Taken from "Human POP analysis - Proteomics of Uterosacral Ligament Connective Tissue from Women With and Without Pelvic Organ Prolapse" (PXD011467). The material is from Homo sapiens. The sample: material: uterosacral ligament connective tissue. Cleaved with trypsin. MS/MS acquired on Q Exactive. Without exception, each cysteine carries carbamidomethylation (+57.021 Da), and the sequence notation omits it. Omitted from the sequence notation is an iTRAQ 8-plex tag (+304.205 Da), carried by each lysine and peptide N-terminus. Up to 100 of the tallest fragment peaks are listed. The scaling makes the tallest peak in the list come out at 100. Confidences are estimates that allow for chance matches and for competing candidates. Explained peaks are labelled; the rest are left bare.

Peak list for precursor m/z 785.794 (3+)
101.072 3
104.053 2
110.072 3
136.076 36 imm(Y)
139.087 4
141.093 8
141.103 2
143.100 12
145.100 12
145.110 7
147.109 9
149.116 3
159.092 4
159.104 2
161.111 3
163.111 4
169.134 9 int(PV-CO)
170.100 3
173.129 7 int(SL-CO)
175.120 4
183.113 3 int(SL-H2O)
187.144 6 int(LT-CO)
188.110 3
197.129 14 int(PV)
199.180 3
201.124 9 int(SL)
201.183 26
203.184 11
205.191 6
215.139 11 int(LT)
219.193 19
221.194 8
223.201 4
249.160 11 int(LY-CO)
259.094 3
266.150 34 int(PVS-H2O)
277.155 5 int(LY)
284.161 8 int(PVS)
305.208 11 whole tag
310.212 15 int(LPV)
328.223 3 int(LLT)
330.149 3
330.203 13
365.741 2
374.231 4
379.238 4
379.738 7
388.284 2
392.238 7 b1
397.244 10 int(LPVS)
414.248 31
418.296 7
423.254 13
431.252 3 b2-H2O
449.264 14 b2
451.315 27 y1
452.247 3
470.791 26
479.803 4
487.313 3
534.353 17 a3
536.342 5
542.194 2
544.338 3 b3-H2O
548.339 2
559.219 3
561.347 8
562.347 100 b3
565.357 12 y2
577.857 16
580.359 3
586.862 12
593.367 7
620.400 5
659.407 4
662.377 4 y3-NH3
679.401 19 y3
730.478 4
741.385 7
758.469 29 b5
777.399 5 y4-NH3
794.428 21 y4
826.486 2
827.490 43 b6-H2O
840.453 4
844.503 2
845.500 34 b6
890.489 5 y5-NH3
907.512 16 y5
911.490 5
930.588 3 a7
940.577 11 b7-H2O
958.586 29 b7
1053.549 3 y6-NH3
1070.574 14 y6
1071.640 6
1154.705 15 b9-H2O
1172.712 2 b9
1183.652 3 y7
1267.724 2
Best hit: SGLPVSLLTLYLDNNK
How sure: confident, 99%
Calculated monoisotopic mass: 2354.3671 Da; Bonds covered: 13 of 15; Species: Homo sapiens; Measured neutral mass: 2354.360 Da; Stretches of unproven order: P4-V5, L8-T9